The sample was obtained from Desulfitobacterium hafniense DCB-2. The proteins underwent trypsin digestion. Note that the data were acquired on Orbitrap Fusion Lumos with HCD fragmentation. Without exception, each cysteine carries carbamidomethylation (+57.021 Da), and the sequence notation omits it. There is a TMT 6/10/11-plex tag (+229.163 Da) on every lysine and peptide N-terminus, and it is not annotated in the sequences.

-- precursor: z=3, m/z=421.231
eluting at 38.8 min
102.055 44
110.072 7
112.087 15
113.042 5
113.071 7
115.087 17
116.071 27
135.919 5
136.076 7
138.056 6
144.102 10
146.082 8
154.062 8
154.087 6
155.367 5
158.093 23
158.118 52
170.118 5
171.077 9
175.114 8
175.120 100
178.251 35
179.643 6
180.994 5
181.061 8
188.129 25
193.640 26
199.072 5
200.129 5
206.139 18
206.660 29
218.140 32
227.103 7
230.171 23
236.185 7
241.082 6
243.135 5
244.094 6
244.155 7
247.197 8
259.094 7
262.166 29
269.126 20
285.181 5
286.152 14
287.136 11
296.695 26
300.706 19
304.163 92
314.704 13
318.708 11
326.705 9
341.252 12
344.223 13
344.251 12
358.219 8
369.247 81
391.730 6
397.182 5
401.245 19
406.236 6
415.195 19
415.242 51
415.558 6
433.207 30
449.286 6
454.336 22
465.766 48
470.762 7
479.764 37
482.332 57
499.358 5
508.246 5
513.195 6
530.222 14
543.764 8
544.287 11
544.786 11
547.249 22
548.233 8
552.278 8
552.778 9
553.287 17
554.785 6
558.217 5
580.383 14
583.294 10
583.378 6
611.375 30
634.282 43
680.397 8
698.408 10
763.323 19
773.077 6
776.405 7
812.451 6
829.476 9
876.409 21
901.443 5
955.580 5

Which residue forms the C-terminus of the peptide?
Arginine, R.

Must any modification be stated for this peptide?
Yes - deamidation on Q3.

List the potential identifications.
RLQ[+0.9840]SNEER
Assignment confidence: very strong
Alternatives: none

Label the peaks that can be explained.
y1 (175.120), y2 (304.163), y3 (433.207), y4 (547.249), y5 (634.282), y6 (763.323), y7 (876.409), b1(2+) (193.640), b2 (499.358), b3(2+) (314.704), b4(2+) (358.219), b5 (829.476), b5(2+) (415.242), b6(2+) (479.764), b7(2+) (544.287), y1-17 (158.093), y2-18 (286.152), y2-17 (287.136), y3-18 (415.195), y4-17 (530.222), b2-17 (482.332), b3-17 (611.375), b4-17 (698.408), b5-17 (812.451), b5-18(2+) (406.236), b6-18(2+) (470.762), parent-17(3+) (415.558), int. EE-18 (241.082), int. LQ[+0.9840] (243.135), int. NE (244.094), int. EE (259.094), immonium E (102.055), immonium R-17 (112.087), intact tag (230.171), b7(2+) iso1 (544.786)

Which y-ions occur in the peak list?
y1, y2, y3, y4, y5, y6 and y7.

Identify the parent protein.
Arginine--tRNA ligase (argS, B8FZ89), residues 472 to 479.